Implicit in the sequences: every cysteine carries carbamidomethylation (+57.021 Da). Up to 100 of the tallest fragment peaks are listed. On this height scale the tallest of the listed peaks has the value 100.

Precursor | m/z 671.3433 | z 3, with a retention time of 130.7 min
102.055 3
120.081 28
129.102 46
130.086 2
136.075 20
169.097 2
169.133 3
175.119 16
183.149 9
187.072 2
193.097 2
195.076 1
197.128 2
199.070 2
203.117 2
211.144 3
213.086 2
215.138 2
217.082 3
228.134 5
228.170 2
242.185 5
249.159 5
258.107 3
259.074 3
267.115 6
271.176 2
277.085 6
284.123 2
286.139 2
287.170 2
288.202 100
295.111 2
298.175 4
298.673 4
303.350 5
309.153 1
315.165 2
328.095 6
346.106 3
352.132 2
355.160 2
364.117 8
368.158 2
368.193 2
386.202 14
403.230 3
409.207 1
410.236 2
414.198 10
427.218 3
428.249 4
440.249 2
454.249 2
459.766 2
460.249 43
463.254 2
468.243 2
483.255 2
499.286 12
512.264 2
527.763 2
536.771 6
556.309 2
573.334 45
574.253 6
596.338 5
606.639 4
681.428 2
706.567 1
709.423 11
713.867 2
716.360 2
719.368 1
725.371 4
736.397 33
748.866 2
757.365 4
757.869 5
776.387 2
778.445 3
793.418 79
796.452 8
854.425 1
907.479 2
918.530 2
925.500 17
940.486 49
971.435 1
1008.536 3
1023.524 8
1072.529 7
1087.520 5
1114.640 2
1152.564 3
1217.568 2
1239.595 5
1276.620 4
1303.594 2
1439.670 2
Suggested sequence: IKADAPLSEM(+15.99)FGYIGDLR
Estimated probability: 98%
Not ruled out: nothing close
Formula: C90H142N22O28S
Bonds covered: 15 of 17
Measured neutral mass: 2011.008 Da
Ions assigned: 175.119 (y1), 288.202 (y2), 403.230 (y3), 460.249 (y4), 573.334 (y5), 287.170 (y5²⁺), 736.397 (y6), 793.418 (y7), 940.486 (y8), 1087.520 (y9), 1303.594 (y11), 757.365 (y13²⁺), 242.185 (b2), 428.249 (b4), 499.286 (b5), 596.338 (b6), 298.673 (b6²⁺), 709.423 (b7), 796.452 (b8), 925.500 (b9), 463.254 (b9²⁺), 1072.529 (b10), 536.771 (b10²⁺), 1276.620 (b12), 1439.670 (b13), 271.176 (y2-NH3), 386.202 (y3-NH3), 556.309 (y5-NH3), 719.368 (y6-NH3), 776.387 (y7-NH3), 1023.524 (y9-CH4SO), 1152.564 (y10-CH4SO), 1239.595 (y11-CH4SO), 725.371 (y13-CH4SO²⁺), 410.236 (b4-H2O), 778.445 (b8-H2O), 907.479 (b9-H2O), 454.249 (b9-H2O²⁺), 1008.536 (b10-CH4SO), 527.763 (b10-H2O²⁺), 681.428 (a7), 169.097 (int AP), 183.149 (int PL-CO), 187.072 (int AD), 199.070 (int SE-H2O), 211.144 (int PL), 217.082 (int SE), 258.107 (int ADA), 259.074 (int EM(+15.99)-H2O), 267.115 (int M(+15.99)F-CO), 277.085 (int EM(+15.99)), 284.123 (int DAP), 286.139 (int IGD), 295.111 (int M(+15.99)F), 298.175 (int PLS), 315.165 (int KAD), 346.106 (int SEM(+15.99)-H2O), 352.132 (int M(+15.99)FG), 355.160 (int ADAP), 364.117 (int SEM(+15.99)), 368.158 (int FGY), 427.218 (int PLSE), 574.253 (int PLSEM(+15.99)), 102.055 (imm. E), 120.081 (imm. F), 136.075 (imm. Y), 757.869 (y13²⁺ iso1)

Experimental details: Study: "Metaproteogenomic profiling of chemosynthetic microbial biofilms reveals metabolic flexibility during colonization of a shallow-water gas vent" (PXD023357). Sample conditions: organism: microbial mat metagenome (Epsilon- and Gammaproteobacteria); material: filamentous microbial biofilm; setting: shallow-water marine gas vent, about 3 m depth; extract: total protein, Laemmli buffer and urea, in-gel trypsin digest; method: label-free nanoLC-MS/MS, C18, Q Exactive HF, data-dependent acquisition. Peptides were generated by digestion with trypsin.